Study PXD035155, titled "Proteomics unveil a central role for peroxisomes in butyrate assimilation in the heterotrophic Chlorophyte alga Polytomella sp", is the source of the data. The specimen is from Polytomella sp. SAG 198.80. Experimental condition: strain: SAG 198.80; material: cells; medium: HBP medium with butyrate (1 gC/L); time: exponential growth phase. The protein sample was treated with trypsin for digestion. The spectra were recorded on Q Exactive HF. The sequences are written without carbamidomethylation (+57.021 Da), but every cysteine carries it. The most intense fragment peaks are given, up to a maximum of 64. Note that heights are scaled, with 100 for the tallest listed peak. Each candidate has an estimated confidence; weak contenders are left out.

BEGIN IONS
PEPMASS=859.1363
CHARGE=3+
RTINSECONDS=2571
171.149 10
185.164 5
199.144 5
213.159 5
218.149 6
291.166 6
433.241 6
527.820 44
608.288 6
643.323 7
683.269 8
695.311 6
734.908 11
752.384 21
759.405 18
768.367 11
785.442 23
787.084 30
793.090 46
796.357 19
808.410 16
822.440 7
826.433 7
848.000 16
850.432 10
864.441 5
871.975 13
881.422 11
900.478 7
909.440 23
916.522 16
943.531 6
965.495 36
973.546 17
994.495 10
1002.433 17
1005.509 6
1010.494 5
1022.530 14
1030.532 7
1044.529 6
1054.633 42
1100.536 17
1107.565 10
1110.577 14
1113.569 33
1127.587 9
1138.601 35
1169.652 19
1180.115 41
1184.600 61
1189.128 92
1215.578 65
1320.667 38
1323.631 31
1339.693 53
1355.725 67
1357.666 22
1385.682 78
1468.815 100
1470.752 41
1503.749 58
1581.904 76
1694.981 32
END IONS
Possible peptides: {"VVTGGTDNHLILWDLRPQGLVGSK": 0.99}
Mods: none
Precursor mass error: -1.8 ppm
Explained intensity: 54%
Backbone bonds with an ion: 12 of 23
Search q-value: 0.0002
Residues whose order the peaks leave open: G4-D7, L15-R16, P17-V21, G22-K24
Explained peaks:
1468.815  y13
1189.128  y22++
1581.904  y14
1355.725  y12
1503.749  b14-H2O
793.090  y22+++
527.820  y10++
1054.633  y10
1180.115  y22-H2O++
1138.601  y21++
1694.981  y15
785.442  y8
752.384  b14-H2O++
1169.652  y11
759.405  y21+++
973.546  y17++
916.522  y16++
848.000  y15++
1022.530  y18-NH3++
881.422  b9
734.908  y13++
171.149  a2
994.495  b10
1107.565  b11
291.166  y3
185.164  LV-CO internal
199.144  b2
213.159  LV internal